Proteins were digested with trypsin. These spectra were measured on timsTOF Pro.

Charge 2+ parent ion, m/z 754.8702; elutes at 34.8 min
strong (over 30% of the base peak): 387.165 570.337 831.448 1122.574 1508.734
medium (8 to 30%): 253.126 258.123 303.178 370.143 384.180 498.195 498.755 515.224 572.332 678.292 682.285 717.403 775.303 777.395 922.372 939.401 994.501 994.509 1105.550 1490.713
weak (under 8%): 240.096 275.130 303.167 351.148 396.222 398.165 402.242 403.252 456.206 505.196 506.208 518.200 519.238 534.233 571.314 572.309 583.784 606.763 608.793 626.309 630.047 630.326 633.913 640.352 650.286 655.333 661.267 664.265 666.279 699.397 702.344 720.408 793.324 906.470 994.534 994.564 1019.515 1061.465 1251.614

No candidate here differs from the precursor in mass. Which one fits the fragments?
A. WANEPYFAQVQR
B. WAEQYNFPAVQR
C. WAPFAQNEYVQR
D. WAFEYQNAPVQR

B
Looking at matched b and y ions, we get 5 for A, 14 for B, 5 for C and 8 for D.

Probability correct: 0.99
Fragment assignments: precursor at 1508.734; y5 at 570.337; y7 at 831.448; b3 at 387.165; y9 at 1122.574; y6 at 717.403; b4 at 515.224; b7 at 939.401; b2 at 258.123; y8 at 994.509; b5 at 678.292; b6-NH3 at 775.303; b7-NH3 at 922.372; y9-NH3 at 1105.550; y2 at 303.178; b4-NH3 at 498.195; internal-PAVQ at 396.222; y10 at 1251.614; y10++ at 626.309; y3 at 402.242; b5-NH3 at 661.267